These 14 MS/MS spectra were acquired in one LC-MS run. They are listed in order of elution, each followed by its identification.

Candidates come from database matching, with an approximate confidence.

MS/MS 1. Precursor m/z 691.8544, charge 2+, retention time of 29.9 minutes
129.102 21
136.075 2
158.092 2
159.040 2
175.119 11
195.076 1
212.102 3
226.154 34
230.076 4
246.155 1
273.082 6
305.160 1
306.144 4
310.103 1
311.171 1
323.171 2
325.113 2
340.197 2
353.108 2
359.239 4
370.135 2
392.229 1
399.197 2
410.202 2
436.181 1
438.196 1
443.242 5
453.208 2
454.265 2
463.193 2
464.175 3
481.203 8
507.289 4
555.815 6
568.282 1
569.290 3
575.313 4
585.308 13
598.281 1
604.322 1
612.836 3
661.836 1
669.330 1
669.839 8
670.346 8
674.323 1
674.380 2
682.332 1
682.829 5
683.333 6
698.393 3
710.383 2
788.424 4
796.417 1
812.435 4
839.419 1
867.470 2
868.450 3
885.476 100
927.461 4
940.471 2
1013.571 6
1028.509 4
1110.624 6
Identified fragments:
* 175.119 = y1 +R
* 359.239 = y3 +AL
* 575.313 = y5 +SE
* 674.380 = y6 +V
* 788.424 = y7 +N
* 885.476 = y8 +P
* 443.242 = y8^2
* 1013.571 = y9 +K
* 507.289 = y9^2
* 1110.624 = y10 +P
* 555.815 = y10^2
* 612.836 = y11^2 +N
* 159.040 = b1 +(carb)-D
* 273.082 = b2 +N
* 370.135 = b3 +P
* 158.092 = y1-NH3
* 867.470 = y8-H2O
* 868.450 = y8-NH3
* 604.322 = y11-NH3^2
* 353.108 = b3-NH3
* 481.203 = b4-NH3
* 683.333 = parent-NH3^2
* 212.102 = int(NP)
* 226.154 = int(PK)
* 311.171 = int(PNV)
* 340.197 = int(NPK)
* 598.281 = int(PNVSEA)
Putative peptide: (carb)-DNPKPNVSEALR
Chance of being right: 99%
Precursor error: -0.5 ppm
Order taken from the database: S8-E9, A10-L11

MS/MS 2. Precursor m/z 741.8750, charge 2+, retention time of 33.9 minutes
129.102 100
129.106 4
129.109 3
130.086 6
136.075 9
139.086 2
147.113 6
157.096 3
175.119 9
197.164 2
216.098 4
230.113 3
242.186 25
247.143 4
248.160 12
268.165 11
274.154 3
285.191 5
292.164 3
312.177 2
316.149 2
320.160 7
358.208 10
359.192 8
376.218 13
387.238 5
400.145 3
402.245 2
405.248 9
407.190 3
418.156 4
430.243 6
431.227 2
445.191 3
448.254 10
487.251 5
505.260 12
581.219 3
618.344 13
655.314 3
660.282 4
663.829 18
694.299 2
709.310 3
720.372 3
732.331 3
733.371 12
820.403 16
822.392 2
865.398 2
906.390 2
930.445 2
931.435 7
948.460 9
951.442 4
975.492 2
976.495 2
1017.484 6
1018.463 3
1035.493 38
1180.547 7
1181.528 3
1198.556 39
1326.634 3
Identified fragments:
* 147.113 = y1 +K
* 248.160 = y2 +T
* 376.218 = y3 +Q
* 505.260 = y4 +E
* 618.344 = y5 +L
* 733.371 = y6 +D
* 820.403 = y7 +S
* 948.460 = y8 +Q
* 1035.493 = y9 +S
* 1198.556 = y10 +Y
* 663.829 = y11^2 +K
* 157.096 = b1 +(carb)-L
* 285.191 = b2 +K
* 448.254 = b3 +Y
* 865.398 = b7
* 130.086 = y1-NH3
* 358.208 = y3-H2O
* 359.192 = y3-NH3
* 487.251 = y4-H2O
* 930.445 = y8-H2O
* 931.435 = y8-NH3
* 1017.484 = y9-H2O
* 1018.463 = y9-NH3
* 1180.547 = y10-H2O
* 1181.528 = y10-NH3
* 655.314 = y11-NH3^2
* 268.165 = b2-NH3
* 430.243 = b3-H2O
* 431.227 = b3-NH3
* 129.102 = a1
* 216.098 = int(SQ)
* 230.113 = int(QT)
* 292.164 = int(KY)
* 316.149 = int(SDL)
* 418.156 = int(SQSD)
* 445.191 = int(SDLE)
* 136.075 = Imm-Y
Putative peptide: (carb)-LKYSQSDLEQTK
Chance of being right: 99%
Precursor error: -0.5 ppm
Order taken from the database: none

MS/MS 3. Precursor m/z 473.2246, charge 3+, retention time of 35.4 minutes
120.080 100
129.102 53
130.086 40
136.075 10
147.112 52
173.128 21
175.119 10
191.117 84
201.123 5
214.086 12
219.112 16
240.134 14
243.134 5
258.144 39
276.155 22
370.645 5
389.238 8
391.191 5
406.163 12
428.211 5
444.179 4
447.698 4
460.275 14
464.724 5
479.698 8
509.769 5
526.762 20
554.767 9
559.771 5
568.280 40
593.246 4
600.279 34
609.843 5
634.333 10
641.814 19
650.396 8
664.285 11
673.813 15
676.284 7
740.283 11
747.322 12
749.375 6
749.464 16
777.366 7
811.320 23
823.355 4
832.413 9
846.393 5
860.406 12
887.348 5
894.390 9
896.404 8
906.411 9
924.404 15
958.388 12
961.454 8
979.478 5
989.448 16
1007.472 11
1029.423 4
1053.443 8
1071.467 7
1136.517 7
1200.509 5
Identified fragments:
* 147.112 = y1 +K
* 276.155 = y2 +E
* 389.238 = y3 +L
* 460.275 = y4 +A
* 526.762 = y8^2
* 600.279 = y9^2 +M(ox)
* 673.813 = y10^2 +F
* 219.112 = b2 +AF
* 958.388 = b7
* 479.698 = b7^2
* 1029.423 = b8 +A
* 129.102 = y1-H2O
* 130.086 = y1-NH3
* 258.144 = y2-H2O
* 568.280 = y9-CH4SO^2
* 641.814 = y10-CH4SO^2
* 894.390 = b7-CH4SO
* 191.117 = a2
* 243.134 = int(LE)
* 593.246 = int(C(cam)RFE)
* 120.080 = Imm-F
Putative peptide: AFM(ox)C(cam)RFEALEK
Chance of being right: 99%
Precursor error: -0.7 ppm
Order taken from the database: C4-E7

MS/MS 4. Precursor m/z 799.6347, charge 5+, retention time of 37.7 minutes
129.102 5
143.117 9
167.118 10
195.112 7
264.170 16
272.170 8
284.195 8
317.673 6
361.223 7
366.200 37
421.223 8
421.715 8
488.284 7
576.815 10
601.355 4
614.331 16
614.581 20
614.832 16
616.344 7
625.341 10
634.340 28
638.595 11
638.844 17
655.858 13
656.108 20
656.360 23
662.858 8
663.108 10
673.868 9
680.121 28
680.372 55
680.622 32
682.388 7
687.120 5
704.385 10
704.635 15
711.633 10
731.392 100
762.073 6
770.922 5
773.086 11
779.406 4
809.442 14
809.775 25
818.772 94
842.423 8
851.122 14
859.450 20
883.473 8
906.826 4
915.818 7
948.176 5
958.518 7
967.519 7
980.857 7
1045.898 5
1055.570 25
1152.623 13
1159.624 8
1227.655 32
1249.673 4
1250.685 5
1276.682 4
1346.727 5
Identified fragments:
* 272.170 = y2 +PR
* 634.340 = y5 +PQH
* 317.673 = y5^2
* 731.392 = y6 +P
* 366.200 = y6^2
* 859.450 = y7 +Q
* 958.518 = y8 +V
* 1055.570 = y9 +P
* 1152.623 = y10 +P
* 576.815 = y10^2
* 1249.673 = y11 +P
* 625.341 = y11^2
* 1346.727 = y12 +P
* 673.868 = y12^2
* 770.922 = y14^2 +PP
* 284.195 = b3 +GLL
* 967.519 = b9
* 842.423 = b15^2
* 773.086 = b21^3
* 1227.655 = b22^2 +H
* 818.772 = b22^3
* 851.122 = b23^3 +P
* 883.473 = b24^3 +P
* 915.818 = b25^3 +P
* 948.176 = b26^3 +P
* 1045.898 = b29^3 +PPV
* 421.715 = y7-NH3^2
* 143.117 = a2
* 167.118 = int(PP-CO)
* 195.112 = int(PP)
* 488.284 = int(PPPPV)
* 601.355 = int(PRPLH)
* 616.344 = int(PPPPVQ)
* 1250.685 = y11 isotope
Putative peptide: GLLVDRPSETKTEEQGIPRPLHPPPPPPVQPPQHPR
Chance of being right: 90%
Precursor error: +0.9 ppm
Order taken from the database: G1-L3, V4-E9, T10-Q15, G16-L21, P32-H34, P35-R36

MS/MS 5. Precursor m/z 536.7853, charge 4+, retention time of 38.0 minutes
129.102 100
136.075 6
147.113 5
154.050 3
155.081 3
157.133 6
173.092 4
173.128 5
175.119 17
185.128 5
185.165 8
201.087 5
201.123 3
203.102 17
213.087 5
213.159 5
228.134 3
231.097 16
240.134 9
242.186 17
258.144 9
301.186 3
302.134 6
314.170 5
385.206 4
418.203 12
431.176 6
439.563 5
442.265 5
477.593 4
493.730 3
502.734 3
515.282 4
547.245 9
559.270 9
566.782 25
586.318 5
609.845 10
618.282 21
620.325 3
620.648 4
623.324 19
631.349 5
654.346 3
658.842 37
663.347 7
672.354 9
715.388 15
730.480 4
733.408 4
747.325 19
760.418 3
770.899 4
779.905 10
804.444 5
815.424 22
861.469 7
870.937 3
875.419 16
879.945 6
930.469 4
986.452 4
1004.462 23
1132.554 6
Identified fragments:
* 175.119 = y1 +R
* 418.203 = y3 +NE
* 547.245 = y4 +E
* 618.282 = y5 +A
* 747.325 = y6 +E
* 875.419 = y7 +K
* 1004.462 = y8 +E
* 502.734 = y8^2
* 1132.554 = y9 +K
* 566.782 = y9^2
* 623.324 = y10^2 +L
* 658.842 = y11^2 +A
* 439.563 = y11^3
* 715.388 = y12^2 +I
* 779.905 = y13^2 +E
* 815.424 = y14^2 +A
* 879.945 = y15^2 +E
* 930.469 = y16^2 +T
* 620.648 = y16^3
* 663.347 = y17^3 +K
* 515.282 = b4
* 258.144 = b4^2
* 586.318 = b5 +A
* 986.452 = y8-H2O
* 493.730 = y8-H2O^2
* 770.899 = y13-H2O^2
* 870.937 = y15-H2O^2
* 129.102 = a1
* 157.133 = int(IA-CO)
* 173.092 = int(EA-CO)
* 185.128 = int(IA)
* 201.087 = int(EA)
* 203.102 = int(TE-CO)
* 213.087 = int(TE-H2O)
* 231.097 = int(TE)
* 242.186 = int(LK)
* 302.134 = int(TEA)
* 314.170 = int(AEI)
* 385.206 = int(AEIA)
* 431.176 = int(TEAE)
* 442.265 = int(ALKE)
Putative peptide: (carb)-LKTEAEIALKEKEAENER
Chance of being right: 99%
Precursor error: +0.0 ppm
Order taken from the database: N16-E17

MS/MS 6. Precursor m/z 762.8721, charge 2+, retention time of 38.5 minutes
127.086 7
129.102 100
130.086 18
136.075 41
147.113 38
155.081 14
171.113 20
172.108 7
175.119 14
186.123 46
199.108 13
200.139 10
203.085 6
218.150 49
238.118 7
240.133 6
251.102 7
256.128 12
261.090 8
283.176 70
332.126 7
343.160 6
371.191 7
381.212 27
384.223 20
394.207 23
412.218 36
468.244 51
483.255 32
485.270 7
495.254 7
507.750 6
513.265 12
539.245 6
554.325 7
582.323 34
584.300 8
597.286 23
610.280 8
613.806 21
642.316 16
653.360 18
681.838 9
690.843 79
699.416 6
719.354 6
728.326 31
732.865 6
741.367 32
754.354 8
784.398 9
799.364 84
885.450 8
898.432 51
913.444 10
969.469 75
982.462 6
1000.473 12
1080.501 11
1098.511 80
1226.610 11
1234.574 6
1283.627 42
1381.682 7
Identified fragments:
* 147.113 = y1 +K
* 218.150 = y2 +A
* 381.212 = y3 +Y
* 468.244 = y4 +S
* 597.286 = y5 +E
* 728.326 = y6 +M
* 799.364 = y7 +A
* 898.432 = y8 +V
* 969.469 = y9 +A
* 1098.511 = y10 +E
* 1226.610 = y11 +K
* 613.806 = y11^2
* 1283.627 = y12 +G
* 642.316 = y12^2
* 690.843 = y13^2 +P
* 129.102 = y1-H2O
* 130.086 = y1-NH3
* 200.139 = y2-H2O
* 1080.501 = y10-H2O
* 681.838 = y13-H2O^2
* 539.245 = b5-NH3
* 610.280 = b6-NH3
* 754.354 = parent-NH3^2
* 127.086 = int(PG-CO)
* 155.081 = int(PG)
* 171.113 = int(AV)
* 186.123 = int(GK)
* 203.085 = int(AM)
* 251.102 = int(SY)
* 261.090 = int(ME)
* 283.176 = int(PGK)
* 332.126 = int(AME)
* 371.191 = int(EAVA)
* 412.218 = int(PGKE)
* 483.255 = int(PGKEA)
* 582.323 = int(PGKEAV)
* 136.075 = Imm-Y
Putative peptide: (carb)-TPGKEAVAMESYAK
Chance of being right: 99%
Precursor error: +0.4 ppm
Order taken from the database: none

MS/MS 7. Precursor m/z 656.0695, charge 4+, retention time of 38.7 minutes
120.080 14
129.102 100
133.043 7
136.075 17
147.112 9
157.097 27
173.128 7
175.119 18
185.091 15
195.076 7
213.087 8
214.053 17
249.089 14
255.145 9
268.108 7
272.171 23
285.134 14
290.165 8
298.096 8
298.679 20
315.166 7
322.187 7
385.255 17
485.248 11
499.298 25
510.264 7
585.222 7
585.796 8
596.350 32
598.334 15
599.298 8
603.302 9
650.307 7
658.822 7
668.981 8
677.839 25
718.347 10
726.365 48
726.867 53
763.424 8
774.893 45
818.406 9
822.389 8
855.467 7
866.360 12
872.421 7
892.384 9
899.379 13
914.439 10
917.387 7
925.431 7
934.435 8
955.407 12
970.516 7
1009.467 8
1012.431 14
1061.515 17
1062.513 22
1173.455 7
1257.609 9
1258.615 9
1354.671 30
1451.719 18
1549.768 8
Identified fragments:
* 175.119 = y1 +R
* 485.248 = y3 +FY
* 598.334 = y4 +L
* 855.467 = y6 +KE
* 585.796 = y9^2 +SNN
* 1257.609 = y10 +S
* 1354.671 = y11 +P
* 677.839 = y11^2
* 1451.719 = y12 +P
* 726.365 = y12^2
* 774.893 = y13^2 +P
* 818.406 = y14^2 +S
* 822.389 = y21^3
* 157.097 = b2 +GV
* 925.431 = y16-NH3^2
* 129.102 = a2
* 185.091 = int(SP)
* 285.134 = int(FH)
* 298.096 = int(HC(cam))
* 315.166 = int(VNT)
* 120.080 = Imm-F
* 133.043 = Imm-C(cam)
* 136.075 = Imm-Y
* 726.867 = y12^2 isotope
* 1258.615 = y10 isotope
Putative peptide: GVNTVFHC(cam)ASPPPSSNNKELFYR
Chance of being right: 99%
Precursor error: -0.1 ppm
Order taken from the database: G1-V2, N3-A9, S15-N17, K18-E19, F21-Y22

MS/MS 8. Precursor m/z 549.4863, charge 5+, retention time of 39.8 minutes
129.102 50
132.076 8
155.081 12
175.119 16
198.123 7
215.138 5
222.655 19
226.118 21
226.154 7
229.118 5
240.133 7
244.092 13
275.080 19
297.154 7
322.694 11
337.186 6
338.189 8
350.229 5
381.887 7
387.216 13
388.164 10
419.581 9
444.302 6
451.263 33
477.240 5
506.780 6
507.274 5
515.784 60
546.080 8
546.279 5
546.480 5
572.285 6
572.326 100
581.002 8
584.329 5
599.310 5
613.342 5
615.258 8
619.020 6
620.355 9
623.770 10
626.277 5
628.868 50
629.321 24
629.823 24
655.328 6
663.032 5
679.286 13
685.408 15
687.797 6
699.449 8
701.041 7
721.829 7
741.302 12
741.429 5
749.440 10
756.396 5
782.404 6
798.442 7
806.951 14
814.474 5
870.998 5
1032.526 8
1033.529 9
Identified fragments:
* 175.119 = y1 +R
* 444.302 = y3 +LR
* 222.655 = y3^2
* 322.694 = y5^2 +AE
* 387.216 = y6^2 +E
* 451.263 = y7^2 +K
* 515.784 = y8^2 +E
* 572.326 = y9^2 +L
* 381.887 = y9^3
* 628.868 = y10^2 +L
* 419.581 = y10^3
* 685.408 = y11^2 +I
* 749.440 = y12^2 +Q
* 806.951 = y13^2 +D
* 870.998 = y14^2 +K
* 581.002 = y14^3
* 619.020 = y15^3 +N
* 701.041 = y17^3 +DM
* 623.770 = b10^2
* 687.797 = b11^2 +Q
* 756.396 = y6-NH3
* 506.780 = y8-H2O^2
* 507.274 = y8-NH3^2
* 620.355 = y10-NH3^2
* 798.442 = y13-NH3^2
* 626.277 = b5-NH3
* 741.302 = b6-NH3
* 615.258 = b10-NH3^2
* 679.286 = b11-NH3^2
* 546.080 = parent-NH3^5
* 229.118 = int(VE)
* 244.092 = int(EN)
* 546.279 = parent-NH3^5 isotope
* 546.480 = parent-NH3^5 2nd isotope
Putative peptide: (carb)-KVENEDMNKDQILLEKEAELRR
Chance of being right: 99%
Precursor error: -0.7 ppm
Order taken from the database: K1-E5, D6-M7, A18-E19, L20-R21

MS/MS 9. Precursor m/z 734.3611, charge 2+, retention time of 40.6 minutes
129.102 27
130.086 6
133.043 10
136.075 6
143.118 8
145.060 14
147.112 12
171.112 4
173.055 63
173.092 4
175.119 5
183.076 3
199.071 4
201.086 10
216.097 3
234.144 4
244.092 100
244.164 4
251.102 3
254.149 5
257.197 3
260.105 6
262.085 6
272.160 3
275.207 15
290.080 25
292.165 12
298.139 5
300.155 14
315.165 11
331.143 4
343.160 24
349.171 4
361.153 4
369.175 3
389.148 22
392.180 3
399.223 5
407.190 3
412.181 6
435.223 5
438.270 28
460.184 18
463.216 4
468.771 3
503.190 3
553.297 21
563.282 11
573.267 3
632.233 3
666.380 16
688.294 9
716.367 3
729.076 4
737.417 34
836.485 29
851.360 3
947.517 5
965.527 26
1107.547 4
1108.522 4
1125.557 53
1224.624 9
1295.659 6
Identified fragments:
* 147.112 = y1 +K
* 275.207 = y2 +K
* 438.270 = y3 +Y
* 553.297 = y4 +D
* 666.380 = y5 +L
* 737.417 = y6 +A
* 836.485 = y7 +V
* 965.527 = y8 +E
* 1125.557 = y9 +C(cam)
* 563.282 = y9^2
* 1224.624 = y10 +V
* 1295.659 = y11 +A
* 173.055 = b1 +(carb)-E
* 244.092 = b2 +A
* 343.160 = b3 +V
* 503.190 = b4 +C(cam)
* 632.233 = b5 +E
* 129.102 = y1-H2O
* 130.086 = y1-NH3
* 257.197 = y2-H2O
* 947.517 = y8-H2O
* 1107.547 = y9-H2O
* 1108.522 = y9-NH3
* 145.060 = a1
* 216.097 = a2
* 315.165 = a3
* 143.118 = int(AV-CO)
* 171.112 = int(AV)
* 260.105 = int(VC(cam))
* 262.085 = int(C(cam)E-CO)
* 290.080 = int(C(cam)E)
* 292.165 = int(YK)
* 300.155 = int(EVA)
* 331.143 = int(AVC(cam))
* 389.148 = int(VC(cam)E)
* 392.180 = int(LDY)
* 399.223 = int(VALD)
* 407.190 = int(DYK)
* 460.184 = int(AVC(cam)E)
* 463.216 = int(ALDY)
* 133.043 = Imm-C(cam)
* 136.075 = Imm-Y
Putative peptide: (carb)-EAVC(cam)EVALDYKK
Chance of being right: 99%
Precursor error: +0.1 ppm
Order taken from the database: none

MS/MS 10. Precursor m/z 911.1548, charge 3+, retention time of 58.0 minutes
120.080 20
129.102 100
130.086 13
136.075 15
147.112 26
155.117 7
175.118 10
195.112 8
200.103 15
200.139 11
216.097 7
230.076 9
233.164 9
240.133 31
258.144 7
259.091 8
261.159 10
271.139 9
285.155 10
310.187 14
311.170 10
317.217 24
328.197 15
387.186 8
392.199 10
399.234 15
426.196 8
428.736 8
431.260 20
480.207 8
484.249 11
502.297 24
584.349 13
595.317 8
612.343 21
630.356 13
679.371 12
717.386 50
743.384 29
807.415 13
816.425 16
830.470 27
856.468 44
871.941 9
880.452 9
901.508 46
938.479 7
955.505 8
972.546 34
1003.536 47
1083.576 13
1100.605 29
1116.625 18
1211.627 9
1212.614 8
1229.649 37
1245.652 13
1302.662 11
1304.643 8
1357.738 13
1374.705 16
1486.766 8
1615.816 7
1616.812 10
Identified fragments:
* 147.112 = y1 +K
* 317.217 = y3 +GI
* 431.260 = y4 +N
* 502.297 = y5 +A
* 630.356 = y6 +Q
* 717.386 = y7 +S
* 830.470 = y8 +L
* 901.508 = y9 +A
* 972.546 = y10 +A
* 1100.605 = y11 +Q
* 1229.649 = y12 +E
* 1357.738 = y13 +K
* 679.371 = y13^2
* 1615.816 = y15 +EE
* 200.139 = b2 +KA
* 328.197 = b3 +Q
* 399.234 = b4 +A
* 612.343 = b6 +NV
* 743.384 = b7 +M
* 856.468 = b8 +L
* 428.736 = b8^2
* 1003.536 = b9 +F
* 1116.625 = b10 +L
* 1245.652 = b11 +E
* 1374.705 = b12 +E
* 816.425 = b14^2 +KE
* 880.452 = b15^2 +Q
* 129.102 = y1-H2O
* 130.086 = y1-NH3
* 1083.576 = y11-NH3
* 1211.627 = y12-H2O
* 1212.614 = y12-NH3
* 310.187 = b3-H2O
* 311.170 = b3-NH3
* 595.317 = b6-NH3
* 807.415 = b14-H2O^2
* 871.941 = b15-NH3^2
* 584.349 = a6
* 200.103 = int(AQ)
* 216.097 = int(SQ)
* 233.164 = int(LF-CO)
* 240.133 = int(EK-H2O)
* 258.144 = int(EK)
* 259.091 = int(EE)
* 261.159 = int(LF)
* 271.139 = int(AQA)
* 285.155 = int(ANV)
* 387.186 = int(EEK)
* 392.199 = int(MLF)
* 120.080 = Imm-F
* 1616.812 = y15 isotope
Putative peptide: KAQANVMLFLEEKEQAALSQANGIK
Chance of being right: 99%
Precursor error: +1.9 ppm
Order taken from the database: K1-A2, N5-V6, G23-I24

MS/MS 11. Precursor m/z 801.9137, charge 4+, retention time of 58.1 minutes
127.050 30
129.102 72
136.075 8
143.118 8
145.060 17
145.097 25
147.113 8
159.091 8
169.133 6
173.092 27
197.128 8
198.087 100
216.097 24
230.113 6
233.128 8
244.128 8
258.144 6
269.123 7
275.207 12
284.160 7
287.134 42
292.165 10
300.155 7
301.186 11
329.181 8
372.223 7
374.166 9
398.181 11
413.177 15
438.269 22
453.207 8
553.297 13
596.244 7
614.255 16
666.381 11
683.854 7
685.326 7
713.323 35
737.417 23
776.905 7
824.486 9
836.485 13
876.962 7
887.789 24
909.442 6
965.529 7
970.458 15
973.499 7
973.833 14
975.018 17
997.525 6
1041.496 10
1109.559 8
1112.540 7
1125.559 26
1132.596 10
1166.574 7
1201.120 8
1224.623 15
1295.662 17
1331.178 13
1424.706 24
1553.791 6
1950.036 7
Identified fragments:
* 147.113 = y1 +K
* 275.207 = y2 +K
* 438.269 = y3 +Y
* 553.297 = y4 +D
* 666.381 = y5 +L
* 737.417 = y6 +A
* 836.485 = y7 +V
* 965.529 = y8 +E
* 1125.559 = y9 +C(cam)
* 1224.623 = y10 +V
* 1295.662 = y11 +A
* 1424.706 = y12 +E
* 776.905 = y13^2 +K
* 876.962 = y15^2 +SL
* 975.018 = y17^2 +PV
* 1132.596 = y20^2 +SEV
* 1201.120 = y21^2 +H
* 1331.178 = y23^2 +PY
* 887.789 = y23^3
* 973.499 = y26^3 +SGI
* 145.060 = b1 +(carb)-T
* 216.097 = b2 +A
* 287.134 = b3 +A
* 374.166 = b4 +S
* 129.102 = y1-H2O
* 198.087 = b2-H2O
* 269.123 = b3-H2O
* 413.177 = b5-H2O
* 169.133 = int(VP-CO)
* 197.128 = int(VP)
* 230.113 = int(AAS)
* 258.144 = int(KE)
* 284.160 = int(PVS)
* 292.165 = int(YK)
* 300.155 = int(EAV)
* 329.181 = int(KEA)
* 398.181 = int(PYH)
* 453.207 = int(HSEV)
* 614.255 = int(PYHSE)
* 713.323 = int(PYHSEV)
* 136.075 = Imm-Y
* 973.833 = y26^3 isotope
Putative peptide: (carb)-TAASGIPYHSEVPVSLKEAVC(cam)EVALDYKK
Chance of being right: 99%
Precursor error: +2.6 ppm
Order taken from the database: G5-I6, P7-Y8, S10-V12, P13-V14, S15-L16

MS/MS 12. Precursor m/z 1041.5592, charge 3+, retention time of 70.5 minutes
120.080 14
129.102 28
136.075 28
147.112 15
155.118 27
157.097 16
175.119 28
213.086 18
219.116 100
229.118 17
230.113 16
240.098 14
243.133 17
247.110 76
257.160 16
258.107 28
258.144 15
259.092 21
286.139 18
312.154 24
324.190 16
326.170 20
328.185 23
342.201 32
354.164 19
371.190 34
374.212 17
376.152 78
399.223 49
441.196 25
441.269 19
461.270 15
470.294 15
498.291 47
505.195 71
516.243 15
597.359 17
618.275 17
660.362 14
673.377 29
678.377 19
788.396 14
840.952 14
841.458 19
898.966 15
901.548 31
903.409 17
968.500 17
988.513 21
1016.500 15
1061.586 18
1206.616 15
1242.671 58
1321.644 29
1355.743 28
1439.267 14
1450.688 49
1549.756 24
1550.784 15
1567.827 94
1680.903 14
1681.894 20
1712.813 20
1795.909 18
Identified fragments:
* 147.112 = y1 +K
* 461.270 = y4 +SVQ
* 660.362 = y6 +AQ
* 901.548 = y8 +KL
* 1242.671 = y11 +PED
* 1355.743 = y12 +L
* 678.377 = y12^2
* 1567.827 = y14 +PD
* 1680.903 = y15 +L
* 840.952 = y15^2
* 1795.909 = y16 +D
* 247.110 = b2 +M(ox)V
* 376.152 = b3 +E
* 505.195 = b4 +E
* 618.275 = b5 +I
* 903.409 = b8 +GVE
* 1016.500 = b9 +L
* 129.102 = y1-H2O
* 257.160 = y2-H2O
* 258.144 = y2-NH3
* 1550.784 = y14-NH3
* 312.154 = b3-CH4SO
* 441.196 = b4-CH4SO
* 219.116 = a2
* 157.097 = int(GV)
* 213.086 = int(PD)
* 229.118 = int(VE)
* 243.133 = int(EI)
* 259.092 = int(EE)
* 286.139 = int(GVE)
* 324.190 = int(VEL-H2O)
* 326.170 = int(DLP)
* 328.185 = int(VLD)
* 342.201 = int(VEL)
* 399.223 = int(EIGV)
* 441.269 = int(VELV)
* 841.458 = y15^2 isotope
* 1681.894 = y15 isotope
Putative peptide: M(ox)VEEIGVELVVLDLPDLPEDKLAQSVQK
Chance of being right: 99%
Precursor error: +2.9 ppm
Order taken from the database: M1-V2, G6-E8, V10-L12, P15-D16, P18-D20, K21-L22, A23-Q24, S25-Q27

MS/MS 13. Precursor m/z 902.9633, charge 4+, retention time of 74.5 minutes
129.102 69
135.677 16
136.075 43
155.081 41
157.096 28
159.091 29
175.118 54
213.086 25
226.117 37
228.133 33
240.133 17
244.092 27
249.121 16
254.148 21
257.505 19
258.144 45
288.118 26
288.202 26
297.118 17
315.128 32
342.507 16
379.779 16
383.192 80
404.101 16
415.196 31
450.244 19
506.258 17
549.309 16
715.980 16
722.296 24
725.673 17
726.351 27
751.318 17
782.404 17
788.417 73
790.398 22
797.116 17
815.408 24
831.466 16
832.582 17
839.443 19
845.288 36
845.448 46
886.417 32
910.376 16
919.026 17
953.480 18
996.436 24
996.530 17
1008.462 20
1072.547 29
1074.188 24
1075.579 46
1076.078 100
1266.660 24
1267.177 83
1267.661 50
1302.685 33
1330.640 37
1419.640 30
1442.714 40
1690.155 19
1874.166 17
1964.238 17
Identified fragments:
* 175.118 = y1 +R
* 450.244 = y3 +FQ
* 549.309 = y4 +V
* 815.408 = y6 +HE
* 1072.547 = y8 +KE
* 1442.714 = y11 +LQE
* 1075.579 = y18^2
* 1266.660 = y22^2
* 157.096 = b1 +(carb)-I
* 258.144 = b2 +T
* 506.258 = b4 +FT
* 1330.640 = b13
* 240.133 = b2-H2O
* 129.102 = a1
* 226.117 = int(APG)
* 254.148 = int(PGV)
* 288.118 = int(TGE)
* 315.128 = int(ADQ)
* 383.192 = int(PGVE)
* 1076.078 = y18^2 isotope
Putative peptide: (carb)-ITFTGEADQAPGVEPGDIVLLLQEKEHEVFQR
Chance of being right: 90%
Precursor error: +2.3 ppm
Order taken from the database: F3-T4, G5-A10, P11-V13, P15-L21, L22-E24, K25-E26, H27-E28, F30-Q31

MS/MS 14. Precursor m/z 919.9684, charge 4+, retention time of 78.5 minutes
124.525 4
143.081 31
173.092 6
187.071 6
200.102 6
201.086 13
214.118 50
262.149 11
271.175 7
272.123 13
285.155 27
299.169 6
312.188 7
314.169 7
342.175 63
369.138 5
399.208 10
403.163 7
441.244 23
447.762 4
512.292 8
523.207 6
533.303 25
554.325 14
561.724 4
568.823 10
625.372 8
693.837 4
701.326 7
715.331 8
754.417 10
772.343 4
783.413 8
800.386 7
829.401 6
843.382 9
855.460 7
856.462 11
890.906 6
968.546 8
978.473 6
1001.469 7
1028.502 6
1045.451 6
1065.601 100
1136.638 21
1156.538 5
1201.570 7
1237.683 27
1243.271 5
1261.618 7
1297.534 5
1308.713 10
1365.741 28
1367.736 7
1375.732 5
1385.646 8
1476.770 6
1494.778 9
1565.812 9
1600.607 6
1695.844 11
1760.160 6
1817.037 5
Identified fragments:
* 262.149 = y2 +SR
* 399.208 = y3 +H
* 512.292 = y4 +L
* 625.372 = y5 +L
* 754.417 = y6 +E
* 855.460 = y7 +T
* 968.546 = y8 +L
* 1065.601 = y9 +P
* 533.303 = y9^2
* 1136.638 = y10 +A
* 568.823 = y10^2
* 1237.683 = y11 +T
* 1308.713 = y12 +A
* 1365.741 = y13 +G
* 1494.778 = y14 +E
* 1565.812 = y15 +A
* 783.413 = y15^2
* 143.081 = b1 +(carb)-V
* 214.118 = b2 +A
* 285.155 = b3 +A
* 342.175 = b4 +G
* 441.244 = b5 +V
* 554.325 = b6 +L
* 1476.770 = y14-H2O
* 173.092 = int(AT)
* 187.071 = int(EG)
* 200.102 = int(AQ)
* 201.086 = int(EA)
* 272.123 = int(EAA)
* 299.169 = int(AAGV)
* 312.188 = int(PLT)
* 314.169 = int(ELA)
* 403.163 = int(LC(cam)E)
Putative peptide: (carb)-VAAGVLC(cam)ELAQDKEAAEAIEAEGATAPLTELLHSR
Chance of being right: 99%
Precursor error: +0.8 ppm
Order taken from the database: C7-E20, S34-R35

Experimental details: The specimen is from Homo sapiens. Experimental condition: clinical group: histologically normal; time: fetal; material: testis; extract: basic reversed-phase peptide fractionation; method: basic reversed-phase fractionation, LTQ Orbitrap Elite; fraction: 12. Proteolytic enzyme: trypsin. Fragment ions were generated by HCD.